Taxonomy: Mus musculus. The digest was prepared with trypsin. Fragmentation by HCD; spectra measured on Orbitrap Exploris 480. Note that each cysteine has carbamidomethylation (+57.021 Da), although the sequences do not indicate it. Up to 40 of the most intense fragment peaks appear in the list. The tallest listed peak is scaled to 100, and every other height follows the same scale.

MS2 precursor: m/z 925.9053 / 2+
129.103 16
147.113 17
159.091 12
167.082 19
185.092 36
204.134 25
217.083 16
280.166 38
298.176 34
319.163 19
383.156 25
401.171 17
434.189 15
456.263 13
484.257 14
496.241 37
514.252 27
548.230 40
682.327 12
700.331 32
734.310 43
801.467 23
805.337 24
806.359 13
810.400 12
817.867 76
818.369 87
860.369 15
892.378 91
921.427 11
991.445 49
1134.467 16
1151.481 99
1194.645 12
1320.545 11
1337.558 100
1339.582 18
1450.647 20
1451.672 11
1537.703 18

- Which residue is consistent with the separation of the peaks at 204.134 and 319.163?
  They sit 115.029 apart, and that matches asparagine (N) with deamidation (residue mass 115.027).

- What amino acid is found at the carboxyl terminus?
  The residue is lysine (K).

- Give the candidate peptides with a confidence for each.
    TDPSLWCVSAWNDN(deam)GK	confident

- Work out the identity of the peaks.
  m/z 129.103: y1-H2O
m/z 147.113: y1
m/z 159.091: imm(W)
m/z 167.082: int PS-H2O
m/z 185.092: int PS
m/z 204.134: y2
m/z 217.083: b2
m/z 280.166: int PSL-H2O
m/z 298.176: int PSL
m/z 319.163: y3
m/z 383.156: b4-H2O
m/z 401.171: b4
m/z 434.189: y4
m/z 484.257: int PSLW
m/z 496.241: b5-H2O
m/z 514.252: b5
m/z 548.230: y5
m/z 682.327: b6-H2O
m/z 700.331: b6
m/z 734.310: y6
m/z 817.867: y14^2
m/z 818.369: y14^2 M+1
m/z 860.369: b7
m/z 892.378: y8
m/z 991.445: y9
m/z 1134.467: y10-NH3
m/z 1151.481: y10
m/z 1320.545: y11-NH3
m/z 1337.558: y11
m/z 1450.647: y12